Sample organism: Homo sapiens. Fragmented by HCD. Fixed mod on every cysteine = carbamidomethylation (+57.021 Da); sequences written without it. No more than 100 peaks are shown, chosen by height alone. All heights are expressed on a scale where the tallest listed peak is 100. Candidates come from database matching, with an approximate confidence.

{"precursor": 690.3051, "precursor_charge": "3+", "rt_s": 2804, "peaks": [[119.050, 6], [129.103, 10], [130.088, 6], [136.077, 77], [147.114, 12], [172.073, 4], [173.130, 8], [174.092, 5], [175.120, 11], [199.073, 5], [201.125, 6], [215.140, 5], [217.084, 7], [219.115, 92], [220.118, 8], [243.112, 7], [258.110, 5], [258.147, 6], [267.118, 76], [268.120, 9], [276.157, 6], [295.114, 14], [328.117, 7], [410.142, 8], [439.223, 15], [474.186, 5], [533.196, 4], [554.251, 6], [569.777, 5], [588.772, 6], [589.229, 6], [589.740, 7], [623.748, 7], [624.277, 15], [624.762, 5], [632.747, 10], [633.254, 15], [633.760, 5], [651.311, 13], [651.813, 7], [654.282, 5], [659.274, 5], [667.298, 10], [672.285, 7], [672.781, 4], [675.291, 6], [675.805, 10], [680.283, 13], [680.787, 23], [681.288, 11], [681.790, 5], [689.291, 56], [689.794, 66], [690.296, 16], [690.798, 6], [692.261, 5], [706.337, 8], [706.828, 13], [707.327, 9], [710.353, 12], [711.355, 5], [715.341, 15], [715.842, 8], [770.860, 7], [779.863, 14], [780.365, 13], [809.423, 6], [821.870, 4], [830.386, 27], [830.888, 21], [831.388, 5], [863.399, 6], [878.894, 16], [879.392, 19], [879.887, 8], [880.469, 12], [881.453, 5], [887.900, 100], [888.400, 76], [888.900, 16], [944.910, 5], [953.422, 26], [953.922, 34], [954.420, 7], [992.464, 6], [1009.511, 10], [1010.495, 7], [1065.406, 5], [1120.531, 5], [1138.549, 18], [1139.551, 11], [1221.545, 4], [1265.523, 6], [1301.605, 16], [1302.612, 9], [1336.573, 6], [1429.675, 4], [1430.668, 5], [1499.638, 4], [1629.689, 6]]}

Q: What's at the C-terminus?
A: K (lysine).

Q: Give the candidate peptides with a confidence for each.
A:
- YMDTEQYEEAVRDYEK | near certain

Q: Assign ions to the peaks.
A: y1-H2O+ 129.103, y1-NH3+ 130.088, Y immonium 136.077, y1+ 147.114, int DT-H2O 199.073, int DT 217.084, int EQ 258.110, y2-H2O+ 258.147, a2+ 267.118, a2+ iso1 268.120, y2+ 276.157, b2+ 295.114, b3+ 410.142, y3+ 439.223, int DTEQ 474.186, y4+ 554.251, y9++ 569.777, y10++ 651.311, y10++ iso1 651.813, y11-H2O++ 706.337, y11-NH3++ 706.828, y11-NH3++ iso1 707.327, y5+ 710.353, y5+ iso1 711.355, y11++ 715.341, y11++ iso1 715.842, y12-H2O++ 770.860, y12++ 779.863, y12++ iso1 780.365, y6+ 809.423, y13-NH3++ 821.870, y13++ 830.386, y13++ iso1 830.888, y13++ iso2 831.388, y14-H2O++ 878.894, y14-NH3++ 879.392, y14-NH3++ iso1 879.887, y7+ 880.469, y14++ 887.900, y14++ iso1 888.400, y14++ iso2 888.900, y15-NH3++ 944.910, y15++ 953.422, y15++ iso1 953.922, y15++ iso2 954.420, y8+ 1009.511, y9-H2O+ 1120.531, y9+ 1138.549, y9+ iso1 1139.551, y10+ 1301.605, y10+ iso1 1302.612, y11+ 1429.675, y11+ iso1 1430.668